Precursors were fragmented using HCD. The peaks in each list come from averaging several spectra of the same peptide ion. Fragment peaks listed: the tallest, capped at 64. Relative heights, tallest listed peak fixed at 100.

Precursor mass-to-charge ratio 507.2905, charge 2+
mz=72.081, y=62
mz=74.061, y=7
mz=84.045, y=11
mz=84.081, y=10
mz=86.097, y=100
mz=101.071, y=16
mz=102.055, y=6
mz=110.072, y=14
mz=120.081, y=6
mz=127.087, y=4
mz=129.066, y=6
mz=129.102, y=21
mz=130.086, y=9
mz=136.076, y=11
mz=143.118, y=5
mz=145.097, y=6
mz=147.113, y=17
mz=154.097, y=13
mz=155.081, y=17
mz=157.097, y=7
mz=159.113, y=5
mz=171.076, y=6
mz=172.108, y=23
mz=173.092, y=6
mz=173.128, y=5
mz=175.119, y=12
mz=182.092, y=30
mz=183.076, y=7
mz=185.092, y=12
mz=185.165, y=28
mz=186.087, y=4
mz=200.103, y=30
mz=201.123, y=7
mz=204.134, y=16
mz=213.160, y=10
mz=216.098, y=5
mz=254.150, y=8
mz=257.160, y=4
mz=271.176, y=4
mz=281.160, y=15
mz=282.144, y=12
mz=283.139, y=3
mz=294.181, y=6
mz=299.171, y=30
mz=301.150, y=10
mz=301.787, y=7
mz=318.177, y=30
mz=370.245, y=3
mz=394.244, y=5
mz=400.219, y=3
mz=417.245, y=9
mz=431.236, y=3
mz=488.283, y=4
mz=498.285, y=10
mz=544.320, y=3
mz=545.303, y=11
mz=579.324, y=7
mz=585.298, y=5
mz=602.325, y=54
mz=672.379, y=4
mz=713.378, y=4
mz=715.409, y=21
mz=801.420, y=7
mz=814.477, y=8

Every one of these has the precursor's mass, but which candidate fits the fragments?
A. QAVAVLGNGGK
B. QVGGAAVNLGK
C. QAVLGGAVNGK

The answer is C. Matches among the b and y ions: 7 for A, 3 for B and 11 for C.

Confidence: almost certain
Labelled peaks: 86.097 [imm. L/I] | 72.081 [imm. V] | 602.325 [y7] | 200.103 [b2] | 318.177 [y3] | 299.171 [b3] | 182.092 [b2-H2O] | 185.165 [internal VL-CO] | 172.108 [a2] | 129.102 [y1-H2O] | 715.409 [y8] | 147.113 [y1] | 101.071 [a1] | 204.134 [y2] | 281.160 [b3-H2O] | 282.144 [b3-NH3] | 545.303 [y6] | 84.045 [imm. Q-NH3] | 84.081 [imm. K-NH3] | 213.160 [internal VL] | 301.150 [y3-NH3] | 498.285 [precursor-H2O 2+] | 130.086 [y1-NH3] | 417.245 [y4] | 814.477 [y9] | 183.076 [b2-NH3] | 579.324 [b7-H2O] | 129.066 [internal GA] | 585.298 [y7-NH3] | 394.244 [b4-H2O] | 186.087 [internal GGA] | 488.283 [y5] | 271.176 [a3] | 400.219 [y4-NH3]